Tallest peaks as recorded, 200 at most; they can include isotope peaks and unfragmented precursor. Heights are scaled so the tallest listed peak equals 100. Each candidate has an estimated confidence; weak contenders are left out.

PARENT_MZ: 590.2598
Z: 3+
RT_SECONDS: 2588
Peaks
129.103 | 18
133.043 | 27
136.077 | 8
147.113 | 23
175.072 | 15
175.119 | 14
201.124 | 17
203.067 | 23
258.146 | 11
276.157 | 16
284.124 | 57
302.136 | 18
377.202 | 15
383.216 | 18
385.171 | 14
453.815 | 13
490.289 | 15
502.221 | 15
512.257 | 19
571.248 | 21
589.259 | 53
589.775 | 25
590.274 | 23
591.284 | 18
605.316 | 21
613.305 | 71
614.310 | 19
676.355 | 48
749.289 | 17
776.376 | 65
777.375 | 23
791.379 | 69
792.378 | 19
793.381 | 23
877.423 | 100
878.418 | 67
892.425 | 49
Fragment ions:
y7 791.379
b3-NH3 284.124
y8 892.425
y6 676.355
immonium C(cam) 133.043
y1 147.113
b6-H2O 571.248
y5 605.316
y7 M+1 792.378
y1-H2O 129.103
b7 749.289
y2 276.157
y3 377.202
b5 502.221
y4 490.289
int(SS) 175.072
y2-H2O 258.146
Leading candidate: KGDNSSC(+57.02)QTDADLTEK (very high)
Modified residues: carbamidomethylation on C7
Calculated monoisotopic mass: 1767.7581 Da
Backbone bonds with an ion: 10 of 15
Protein: RL3, ribosomal protein 3, 60S large ribosomal subunit (RL3, B5YMS4)
Precursor neutral mass: 1767.758 Da
Probable co-eluting peptide: DSVTYTEHAR (2+), giving y1 175.119, b2 203.067, b3 302.136, y3 383.216, y4 512.257, y5 613.305, y7 877.423

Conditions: Sample conditions: organism: Thalassiosira pseudonana; strain: CCMP1335; material: whole cells; treatment: zinc added (no cobalt); time: log phase; medium: EDTA-buffered trace metal seawater medium. Proteins were proteolysed with trypsin. Mass spectrometer: Q Exactive.